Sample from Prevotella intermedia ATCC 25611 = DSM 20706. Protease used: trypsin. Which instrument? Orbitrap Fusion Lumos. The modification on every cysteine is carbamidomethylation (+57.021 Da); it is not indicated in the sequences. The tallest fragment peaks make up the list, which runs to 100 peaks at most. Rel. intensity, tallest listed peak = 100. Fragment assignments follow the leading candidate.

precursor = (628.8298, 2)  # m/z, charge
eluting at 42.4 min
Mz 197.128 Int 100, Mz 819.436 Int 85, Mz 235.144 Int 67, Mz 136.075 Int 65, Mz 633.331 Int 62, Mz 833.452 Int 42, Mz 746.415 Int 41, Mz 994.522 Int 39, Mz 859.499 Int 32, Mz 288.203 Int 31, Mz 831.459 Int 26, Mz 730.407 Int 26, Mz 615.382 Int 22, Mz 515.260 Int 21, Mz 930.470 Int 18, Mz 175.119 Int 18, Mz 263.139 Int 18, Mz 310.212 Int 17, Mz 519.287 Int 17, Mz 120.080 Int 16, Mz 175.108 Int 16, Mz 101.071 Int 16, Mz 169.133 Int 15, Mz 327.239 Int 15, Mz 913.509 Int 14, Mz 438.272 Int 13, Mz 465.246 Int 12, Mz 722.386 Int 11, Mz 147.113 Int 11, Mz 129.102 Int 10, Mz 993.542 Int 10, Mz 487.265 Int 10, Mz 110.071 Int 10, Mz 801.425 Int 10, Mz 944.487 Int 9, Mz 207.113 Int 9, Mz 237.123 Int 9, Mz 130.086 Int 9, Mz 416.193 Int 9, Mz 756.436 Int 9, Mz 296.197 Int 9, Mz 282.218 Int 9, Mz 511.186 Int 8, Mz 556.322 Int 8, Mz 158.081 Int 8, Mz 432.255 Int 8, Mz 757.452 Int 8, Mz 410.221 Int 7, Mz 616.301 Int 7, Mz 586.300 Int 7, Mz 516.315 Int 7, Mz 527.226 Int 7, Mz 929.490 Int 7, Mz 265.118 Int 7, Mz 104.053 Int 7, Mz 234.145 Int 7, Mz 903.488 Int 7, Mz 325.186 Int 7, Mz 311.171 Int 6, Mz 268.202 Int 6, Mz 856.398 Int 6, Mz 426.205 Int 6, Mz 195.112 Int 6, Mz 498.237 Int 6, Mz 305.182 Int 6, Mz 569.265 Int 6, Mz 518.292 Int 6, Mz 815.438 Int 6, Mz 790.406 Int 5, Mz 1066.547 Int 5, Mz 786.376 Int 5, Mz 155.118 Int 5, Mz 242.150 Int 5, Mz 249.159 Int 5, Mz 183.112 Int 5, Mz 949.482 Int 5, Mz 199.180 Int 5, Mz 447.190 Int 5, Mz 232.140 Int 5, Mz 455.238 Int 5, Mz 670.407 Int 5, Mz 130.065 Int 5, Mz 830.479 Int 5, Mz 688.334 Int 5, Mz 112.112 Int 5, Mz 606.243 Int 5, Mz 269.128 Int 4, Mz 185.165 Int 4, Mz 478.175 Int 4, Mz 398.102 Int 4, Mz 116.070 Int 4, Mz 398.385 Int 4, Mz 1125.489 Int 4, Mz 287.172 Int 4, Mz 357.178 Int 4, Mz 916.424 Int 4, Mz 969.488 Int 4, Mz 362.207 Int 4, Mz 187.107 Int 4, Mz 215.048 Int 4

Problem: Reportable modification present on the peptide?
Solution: Yes, the following: deamidation on N5.

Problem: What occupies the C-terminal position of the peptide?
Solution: Arginine (R)

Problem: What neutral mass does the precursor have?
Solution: It comes to 1255.645 Da, via (m/z − 1.00728) × 2.

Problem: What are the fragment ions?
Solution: 175.119 (y1) | 288.203 (y2) | 516.315 (y4) | 615.382 (y5) | 730.407 (y6) | 831.459 (y7) | 994.522 (y8) | 263.139 (b2) | 426.205 (b3) | 235.144 (a2) | 136.075 (imm(Y))

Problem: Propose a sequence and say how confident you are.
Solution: YVYTN[+0.9840]VIDLR
Confidence: 99%
Other candidates: n/a

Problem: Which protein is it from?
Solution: Protein QmcA (CTM62_08625, A0A2D3L865), residues 69 to 78 (not unique: other genes encoding it, 1).